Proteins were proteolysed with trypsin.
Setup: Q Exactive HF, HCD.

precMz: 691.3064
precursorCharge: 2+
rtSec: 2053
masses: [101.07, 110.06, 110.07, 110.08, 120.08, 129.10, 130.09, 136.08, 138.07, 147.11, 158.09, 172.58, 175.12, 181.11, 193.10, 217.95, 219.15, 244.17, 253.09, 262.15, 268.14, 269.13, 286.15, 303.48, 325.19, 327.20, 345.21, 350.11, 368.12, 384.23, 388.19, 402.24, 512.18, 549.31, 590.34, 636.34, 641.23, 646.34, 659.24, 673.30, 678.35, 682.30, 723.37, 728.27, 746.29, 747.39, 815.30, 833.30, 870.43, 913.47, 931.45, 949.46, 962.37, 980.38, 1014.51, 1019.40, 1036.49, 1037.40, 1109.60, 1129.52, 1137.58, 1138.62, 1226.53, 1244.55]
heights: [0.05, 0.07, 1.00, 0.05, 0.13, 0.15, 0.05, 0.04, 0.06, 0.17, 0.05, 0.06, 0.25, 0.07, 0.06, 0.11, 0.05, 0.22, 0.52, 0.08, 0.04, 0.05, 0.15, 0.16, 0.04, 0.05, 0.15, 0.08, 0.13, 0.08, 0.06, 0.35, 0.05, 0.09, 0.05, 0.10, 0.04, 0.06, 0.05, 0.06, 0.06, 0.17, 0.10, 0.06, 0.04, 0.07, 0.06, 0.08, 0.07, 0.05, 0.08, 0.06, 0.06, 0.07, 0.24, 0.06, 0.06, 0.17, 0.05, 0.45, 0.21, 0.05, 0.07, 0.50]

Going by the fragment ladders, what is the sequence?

The precursor ion (m/z 691.3064, charge 2+) has a neutral mass of 1380.598 Da.

y fragments, read from the C-terminus, starting with one water and one proton (19.018):
y1 147.11: +128.09 = K
y3 345.21: +198.10 = a gap that could be P + T
y4 402.24: +57.03 = G
y5 549.31: +147.07 = F
y6 636.34: +87.03 = S
y7 723.37: +87.03 = S
y8 870.43: +147.06 = F
y(n) 1129.52: +259.09 = a gap that could be M + Q
y(n) 1244.55: +115.03 = D
From the final y ion to the full peptide (MH+): 137.06 = H

b ions: N-terminus first, starting mass one proton (1.007):
b2 253.09: +252.08 = a gap that could be D + H
b3 368.12: +115.03 = D
b5 512.18: +144.06 = a gap that could be G + S
b6 659.24: +147.06 = F
b7 746.29: +87.05 = S
b8 833.30: +87.01 = S
b9 980.38: +147.08 = F
b10 1037.40: +57.02 = G
Whole peptide (MH+, less water) minus the last b ion: 326.19 = residues not identified by this step

Together the steps give HDD{144.06}FSSFG{198.10}K, with each open stretch written as its mass.

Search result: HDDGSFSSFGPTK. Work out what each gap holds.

GS accounts for the 144.06 gap (calc. 144.053).
PT accounts for the 198.10 gap (calc. 198.100).
Whole peptide: calculated 1380.595 Da, measured 1380.598.

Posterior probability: 0.99
Ion assignments: 147.11 is y1 | 345.21 is y3 | 402.24 is y4 | 549.31 is y5 | 636.34 is y6 | 723.37 is y7 | 870.43 is y8 | 1014.51 is y10 | 1129.52 is y11 | 1244.55 is y12 | 253.09 is b2 | 368.12 is b3 | 512.18 is b5 | 659.24 is b6 | 746.29 is b7 | 833.30 is b8 | 980.38 is b9 | 1037.40 is b10 | 129.10 is y1-H2O | 130.09 is y1-NH3 | 327.20 is y3-H2O | 384.23 is y4-H2O | 1226.53 is y12-H2O | 350.11 is b3-H2O | 641.23 is b6-H2O | 728.27 is b7-H2O | 815.30 is b8-H2O | 962.37 is b9-H2O | 1019.40 is b10-H2O | 682.30 is precursor-H2O++ | 110.07 is imm(H) | 120.08 is imm(F)